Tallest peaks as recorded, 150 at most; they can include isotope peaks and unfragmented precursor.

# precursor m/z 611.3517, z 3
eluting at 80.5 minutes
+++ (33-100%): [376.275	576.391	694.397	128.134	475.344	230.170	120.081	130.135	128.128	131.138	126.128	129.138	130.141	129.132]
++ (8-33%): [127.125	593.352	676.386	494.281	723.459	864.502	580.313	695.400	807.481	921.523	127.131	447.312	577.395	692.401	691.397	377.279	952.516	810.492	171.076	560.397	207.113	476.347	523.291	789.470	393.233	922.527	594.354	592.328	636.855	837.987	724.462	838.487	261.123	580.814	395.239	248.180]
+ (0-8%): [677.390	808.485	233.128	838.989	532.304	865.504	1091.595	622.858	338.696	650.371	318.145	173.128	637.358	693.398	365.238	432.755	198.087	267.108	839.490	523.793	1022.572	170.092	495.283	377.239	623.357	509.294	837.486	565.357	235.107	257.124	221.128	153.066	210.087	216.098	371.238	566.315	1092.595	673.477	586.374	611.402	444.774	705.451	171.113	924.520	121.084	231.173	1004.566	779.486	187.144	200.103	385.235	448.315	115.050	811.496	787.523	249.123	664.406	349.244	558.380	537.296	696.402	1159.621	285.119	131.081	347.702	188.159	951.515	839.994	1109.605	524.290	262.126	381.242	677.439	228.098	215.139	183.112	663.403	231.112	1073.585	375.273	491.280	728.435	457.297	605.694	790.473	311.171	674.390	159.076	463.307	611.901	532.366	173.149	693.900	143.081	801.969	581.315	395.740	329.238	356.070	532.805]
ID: [TMT6plex]-YTVTLGGTSFTVK[TMT6plex]
Conf.: 99%
Chemical formula: C79[13C]8H140N16[15N]2O24 | Calculated monoisotopic mass: 1831.0497 Da | Error: -9.0 ppm | Explained intensity: 73% | Bonds covered: 12 of 12 | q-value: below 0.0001
Ions assigned:
115.05	int(GG)
120.08	F immonium
121.08	F immonium 13C
126.13	reporter
127.13	reporter
127.13	reporter
128.13	reporter
128.13	reporter
129.13	reporter
129.14	reporter
130.14	reporter
130.14	reporter
131.08	int(GT-CO)
131.14	reporter
159.08	int(GT)
171.11	int(LG)
187.14	int(TL-CO)
198.09	int(GGT-H2O)
207.11	int(SF-CO)
215.14	int(TL)
216.10	int(GGT)
221.13	int(FT-CO)
230.17	whole tag
231.11	int(FT-H2O)
231.17	whole tag 13C
235.11	int(SF)
249.12	int(FT)
365.24	a1
376.28	y1
377.28	y1 13C
393.23	b1
475.34	y2
476.35	y2 13C
494.28	b2
495.28	b2 13C
558.38	y3-H2O
565.36	a3
576.39	y3
577.40	y3 13C
593.35	b3
594.35	b3 13C
676.39	b4-H2O
677.39	b4-H2O 13C
694.40	b4
695.40	b4 13C
696.40	b4 13C2
705.45	y4-H2O
723.46	y4
724.46	y4 13C
779.49	a5
789.47	b5-H2O
790.47	b5-H2O 13C
807.48	b5
808.49	b5 13C
810.49	y5
811.50	y5 13C
864.50	b6
865.50	b6 13C
921.52	b7
922.53	b7 13C
1004.57	b8-H2O
1022.57	b8
1091.60	b9-H2O
1092.60	b9-H2O 13C
1109.61	b9

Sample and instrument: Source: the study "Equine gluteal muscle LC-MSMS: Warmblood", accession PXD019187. Source organism: Equus caballus. Sample conditions: strain: Warmblood; material: gluteus medius muscle; mixed groups: myofibrillar myopathy and control horses in one TMT10 set; extract: RIPA buffer protein extract, tryptic peptides. Proteins were digested with trypsin. Instrument for these spectra: Q Exactive HF.